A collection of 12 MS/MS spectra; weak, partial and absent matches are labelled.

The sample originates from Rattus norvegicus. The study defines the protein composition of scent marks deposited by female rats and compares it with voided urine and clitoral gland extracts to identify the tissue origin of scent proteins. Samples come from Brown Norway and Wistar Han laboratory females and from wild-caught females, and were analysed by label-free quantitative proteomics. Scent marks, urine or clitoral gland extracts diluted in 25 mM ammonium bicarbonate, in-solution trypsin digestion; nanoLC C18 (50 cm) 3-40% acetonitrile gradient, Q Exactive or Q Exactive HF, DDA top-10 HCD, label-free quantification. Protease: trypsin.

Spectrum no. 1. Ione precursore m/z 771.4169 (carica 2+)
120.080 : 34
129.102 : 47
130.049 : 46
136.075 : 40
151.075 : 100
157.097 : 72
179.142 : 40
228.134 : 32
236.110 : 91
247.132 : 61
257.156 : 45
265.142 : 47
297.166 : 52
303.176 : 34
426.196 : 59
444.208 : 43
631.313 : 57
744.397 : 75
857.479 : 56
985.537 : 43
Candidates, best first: {"(carb)-LADTLQILAQEGAR": "high, 85%"}
Peak identities: 744.397 y7, 157.097 b1, 426.196 b4-H2O, 631.313 y6, 857.479 y8, 129.102 a1, 985.537 y9, 444.208 b4, 303.176 y3, 228.134 b2

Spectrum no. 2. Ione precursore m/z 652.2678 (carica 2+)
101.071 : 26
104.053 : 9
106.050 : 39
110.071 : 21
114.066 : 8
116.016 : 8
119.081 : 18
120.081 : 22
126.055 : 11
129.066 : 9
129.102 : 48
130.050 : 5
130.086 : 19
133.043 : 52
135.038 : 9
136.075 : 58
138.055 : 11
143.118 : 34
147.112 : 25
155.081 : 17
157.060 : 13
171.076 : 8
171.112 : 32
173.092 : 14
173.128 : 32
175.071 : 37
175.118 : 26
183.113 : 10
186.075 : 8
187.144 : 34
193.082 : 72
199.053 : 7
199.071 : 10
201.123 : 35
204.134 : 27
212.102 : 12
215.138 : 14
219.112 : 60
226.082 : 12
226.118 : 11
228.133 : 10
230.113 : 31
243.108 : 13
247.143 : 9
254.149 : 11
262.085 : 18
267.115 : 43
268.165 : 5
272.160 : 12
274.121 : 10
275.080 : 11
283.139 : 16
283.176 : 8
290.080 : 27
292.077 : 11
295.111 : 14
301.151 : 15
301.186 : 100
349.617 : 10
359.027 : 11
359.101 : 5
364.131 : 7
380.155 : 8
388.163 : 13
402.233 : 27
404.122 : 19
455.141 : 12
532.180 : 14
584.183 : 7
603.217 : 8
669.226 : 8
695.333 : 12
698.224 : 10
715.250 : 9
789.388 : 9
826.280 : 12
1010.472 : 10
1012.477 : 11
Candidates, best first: {"YMC(cam)ENQATISS": "very high, 99%"}
Peak identities: 193.082 y2, 136.075 immonium Y, 133.043 immonium C(cam), 267.115 a2, 106.050 y1, 175.071 y2-H2O, 101.071 immonium Q, 404.122 int. C(cam)EN, 283.139 int. QAT-H2O, 301.151 int. QAT, 532.180 int. C(cam)ENQ, 295.111 b2, 826.280 b6, 455.141 b3, 698.224 b5, 104.053 immonium M, 584.183 b4

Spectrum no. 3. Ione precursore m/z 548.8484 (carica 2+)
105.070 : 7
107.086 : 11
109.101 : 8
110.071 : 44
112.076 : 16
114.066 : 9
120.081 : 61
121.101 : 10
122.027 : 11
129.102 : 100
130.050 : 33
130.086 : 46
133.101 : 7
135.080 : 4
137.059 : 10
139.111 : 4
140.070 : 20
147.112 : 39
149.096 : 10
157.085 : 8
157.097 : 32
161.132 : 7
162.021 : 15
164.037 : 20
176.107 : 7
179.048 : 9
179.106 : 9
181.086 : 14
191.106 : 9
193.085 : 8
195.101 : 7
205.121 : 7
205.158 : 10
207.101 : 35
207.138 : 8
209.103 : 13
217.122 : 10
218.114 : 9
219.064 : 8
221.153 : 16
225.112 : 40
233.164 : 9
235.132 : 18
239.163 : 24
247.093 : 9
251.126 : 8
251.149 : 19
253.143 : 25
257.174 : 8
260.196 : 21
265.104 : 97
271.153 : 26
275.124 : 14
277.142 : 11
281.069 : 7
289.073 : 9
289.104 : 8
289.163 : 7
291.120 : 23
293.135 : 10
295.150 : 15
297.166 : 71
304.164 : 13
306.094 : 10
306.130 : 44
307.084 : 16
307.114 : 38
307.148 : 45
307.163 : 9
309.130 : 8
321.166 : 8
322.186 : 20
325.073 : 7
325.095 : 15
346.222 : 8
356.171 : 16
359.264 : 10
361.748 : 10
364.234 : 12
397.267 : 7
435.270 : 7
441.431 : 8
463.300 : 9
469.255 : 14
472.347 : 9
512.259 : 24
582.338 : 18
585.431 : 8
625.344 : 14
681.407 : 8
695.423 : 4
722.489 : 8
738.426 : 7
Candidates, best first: {"(carb)-IFAHLIVLK": "high, 85%"}
Peak identities: 129.102 a1, 120.081 immonium F, 130.086 y1-NH3, 110.071 immonium H, 147.112 y1, 157.097 b1, 512.259 b4, 260.196 y2, 322.186 int. AHL, 356.171 int. FAH, 469.255 int. FAHL, 625.344 b5, 304.164 b2, 364.234 int. HLI, 361.748 y6++, 359.264 y3, 472.347 y4, 463.300 int. HLIV, 722.489 y6, 585.431 y5, 435.270 int. AHLI, 738.426 b6, 397.267 y7++

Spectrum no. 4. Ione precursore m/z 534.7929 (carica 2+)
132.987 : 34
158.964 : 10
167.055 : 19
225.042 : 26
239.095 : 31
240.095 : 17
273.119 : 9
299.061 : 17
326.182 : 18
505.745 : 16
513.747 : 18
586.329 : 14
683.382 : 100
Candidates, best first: {"NSALPGEPRK": "high, 90%"}
Peak identities: 683.382 y6, 586.329 y5, 273.119 b3

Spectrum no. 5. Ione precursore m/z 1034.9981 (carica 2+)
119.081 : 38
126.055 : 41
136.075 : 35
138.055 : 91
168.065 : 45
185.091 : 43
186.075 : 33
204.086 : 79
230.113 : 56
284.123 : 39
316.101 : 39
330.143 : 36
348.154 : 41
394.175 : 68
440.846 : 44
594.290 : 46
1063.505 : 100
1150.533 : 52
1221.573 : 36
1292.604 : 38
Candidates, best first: {"TQSPSYLAASPGESVSISC(cam)K": "high, 90%"}
Peak identities: 1063.505 y10, 394.175 y3, 230.113 b2, 1150.533 y11, 594.290 y5, 185.091 int. SP, 348.154 int. PSY, 284.123 int. PGE, 1292.604 y13, 330.143 int. PSY-H2O, 1221.573 y12, 136.075 immonium Y

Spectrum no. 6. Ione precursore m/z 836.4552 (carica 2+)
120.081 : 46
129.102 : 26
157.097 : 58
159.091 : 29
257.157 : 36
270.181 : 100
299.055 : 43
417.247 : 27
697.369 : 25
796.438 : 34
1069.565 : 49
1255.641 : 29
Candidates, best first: {"(carb)-LIFWSSVVTGNLHR": "low, 40%"}
Peak identities: 270.181 b2, 157.097 b1, 1069.565 y10, 120.081 immonium F, 796.438 y7, 1255.641 y11, 159.091 immonium W, 417.247 b3, 129.102 a1, 697.369 y6

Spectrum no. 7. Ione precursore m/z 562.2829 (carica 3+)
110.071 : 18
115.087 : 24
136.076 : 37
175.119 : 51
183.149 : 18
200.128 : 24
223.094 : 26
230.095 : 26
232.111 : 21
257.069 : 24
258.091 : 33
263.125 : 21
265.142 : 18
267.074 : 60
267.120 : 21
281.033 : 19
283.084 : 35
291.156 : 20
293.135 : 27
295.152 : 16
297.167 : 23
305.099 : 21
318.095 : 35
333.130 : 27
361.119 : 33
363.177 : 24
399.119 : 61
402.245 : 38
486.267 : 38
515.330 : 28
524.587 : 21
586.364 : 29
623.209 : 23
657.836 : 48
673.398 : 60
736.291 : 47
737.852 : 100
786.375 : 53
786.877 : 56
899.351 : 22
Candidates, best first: {"LPC(cam)VEDYLSAILNR, carrying a sodium ion in place of a proton (+21.982 Da) at an undetermined site": "high, 90%"}
Peak identities: 737.852 y12++, 673.398 y6, 786.877 y13++ iso1, 786.375 y13++, 175.119 y1, 657.836 y11++, 736.291 b6, 402.245 y3, 136.076 immonium Y, 258.091 int. PC(cam), 586.364 y5, 515.330 y4, 230.095 int. PC(cam)-CO, 623.209 int. PC(cam)VE(na)D, 899.351 b7, 524.587 y13+++, 183.149 a2

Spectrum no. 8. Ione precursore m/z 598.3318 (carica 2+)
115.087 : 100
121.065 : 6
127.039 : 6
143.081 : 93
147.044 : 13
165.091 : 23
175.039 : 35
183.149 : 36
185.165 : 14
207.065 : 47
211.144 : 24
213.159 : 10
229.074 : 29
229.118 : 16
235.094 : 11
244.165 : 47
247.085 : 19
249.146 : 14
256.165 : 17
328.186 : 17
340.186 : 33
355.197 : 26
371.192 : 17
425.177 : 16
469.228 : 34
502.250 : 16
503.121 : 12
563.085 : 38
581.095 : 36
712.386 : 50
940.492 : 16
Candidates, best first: {"(carb)-VIDLPIEEPK": "high, 85%"}
Peak identities: 115.087 a1, 143.081 b1, 712.386 y6, 244.165 y2, 183.149 int. LP-CO, 469.228 int. PIEE, 340.186 int. PIE, 355.197 y3-H2O, 211.144 int. LP, 371.192 b3, 256.165 b2, 229.118 int. ID, 940.492 y8, 502.250 y4

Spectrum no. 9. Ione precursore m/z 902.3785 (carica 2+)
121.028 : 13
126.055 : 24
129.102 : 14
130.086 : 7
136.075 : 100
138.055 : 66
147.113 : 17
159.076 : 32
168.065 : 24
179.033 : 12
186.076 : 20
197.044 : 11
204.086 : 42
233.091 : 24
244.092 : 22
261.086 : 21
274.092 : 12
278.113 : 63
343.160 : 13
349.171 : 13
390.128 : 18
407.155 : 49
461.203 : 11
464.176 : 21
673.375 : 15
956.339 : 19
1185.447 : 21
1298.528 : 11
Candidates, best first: {"YNEVLTQC(cam)C(cam)TE(cam)SDK": "moderate, 70%"}
Peak identities: 136.075 immonium Y, 278.113 b2, 407.155 b3, 244.092 int. NE, 1185.447 y9, 261.086 b2-NH3, 956.339 y7, 390.128 b3-NH3, 147.113 y1, 129.102 y1-H2O, 349.171 y3, 343.160 int. NEV, 1298.528 y10, 130.086 y1-NH3

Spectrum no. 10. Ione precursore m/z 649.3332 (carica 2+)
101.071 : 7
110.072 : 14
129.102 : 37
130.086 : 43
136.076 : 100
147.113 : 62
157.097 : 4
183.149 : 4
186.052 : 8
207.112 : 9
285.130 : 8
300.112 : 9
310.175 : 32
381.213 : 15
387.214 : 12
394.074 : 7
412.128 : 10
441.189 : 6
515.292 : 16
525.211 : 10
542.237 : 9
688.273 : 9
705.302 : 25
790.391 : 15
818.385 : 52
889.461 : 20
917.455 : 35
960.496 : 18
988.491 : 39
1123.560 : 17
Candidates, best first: {"C(pyrocam)RELYLVAYK": "moderate, 75%"}
Peak identities: 136.076 immonium Y, 147.113 y1, 818.385 b6, 130.086 y1-NH3, 988.491 b8, 129.102 y1-H2O, 917.455 b7, 310.175 y2, 705.302 b5, 889.461 a7, 960.496 a8, 381.213 y3, 790.391 a6, 525.211 b4-NH3, 412.128 b3-NH3, 300.112 b2, 542.237 b4, 688.273 b5-NH3

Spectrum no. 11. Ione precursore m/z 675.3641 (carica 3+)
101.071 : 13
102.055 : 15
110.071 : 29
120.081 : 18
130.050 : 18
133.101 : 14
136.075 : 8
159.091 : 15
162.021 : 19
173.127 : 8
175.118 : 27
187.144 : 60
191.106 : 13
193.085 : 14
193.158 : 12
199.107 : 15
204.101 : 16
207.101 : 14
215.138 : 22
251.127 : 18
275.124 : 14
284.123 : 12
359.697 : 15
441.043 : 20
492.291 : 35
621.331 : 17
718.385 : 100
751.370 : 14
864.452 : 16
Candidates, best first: {"TLDLGHNLLESLPEGFLR": "high, 90%"}
Peak identities: 718.385 y6, 187.144 a2, 492.291 y4, 110.071 immonium H, 175.118 y1, 215.138 b2, 120.081 immonium F, 621.331 y5, 864.452 b8, 359.697 y6++, 102.055 immonium E, 751.370 b7, 284.123 int. PEG

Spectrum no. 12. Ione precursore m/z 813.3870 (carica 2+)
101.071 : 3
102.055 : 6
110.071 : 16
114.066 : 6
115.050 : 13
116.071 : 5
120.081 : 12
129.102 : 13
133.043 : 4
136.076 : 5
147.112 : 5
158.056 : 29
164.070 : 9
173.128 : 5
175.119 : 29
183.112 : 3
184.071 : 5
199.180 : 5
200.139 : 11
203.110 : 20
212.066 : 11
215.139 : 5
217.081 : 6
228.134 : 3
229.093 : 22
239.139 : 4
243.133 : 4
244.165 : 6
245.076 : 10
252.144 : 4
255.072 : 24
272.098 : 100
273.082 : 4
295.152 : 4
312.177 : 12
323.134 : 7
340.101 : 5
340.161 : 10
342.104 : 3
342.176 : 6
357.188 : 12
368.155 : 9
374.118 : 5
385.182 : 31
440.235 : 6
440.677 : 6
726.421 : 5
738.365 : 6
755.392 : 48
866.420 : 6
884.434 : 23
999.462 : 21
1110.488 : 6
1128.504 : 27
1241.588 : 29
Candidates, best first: {"(carb)-NNLLEDEPFAQHR": "high, 85%"}
Peak identities: 272.098 b2, 755.392 y6, 385.182 b3, 158.056 b1, 1241.588 y10, 175.119 y1, 1128.504 y9, 255.072 b2-NH3, 884.434 y7, 999.462 y8, 110.071 immonium H, 312.177 y2, 120.081 immonium F, 357.188 a3, 200.139 int. NL-CO, 245.076 int. ED, 368.155 b3-NH3, 102.055 immonium E, 866.420 y7-H2O, 1110.488 y9-H2O, 440.235 y3, 217.081 int. ED-CO, 738.365 y6-NH3, 215.139 int. LE-CO, 374.118 int. EDE, 243.133 int. LE, 295.152 y2-NH3, 228.134 int. NL, 101.071 immonium Q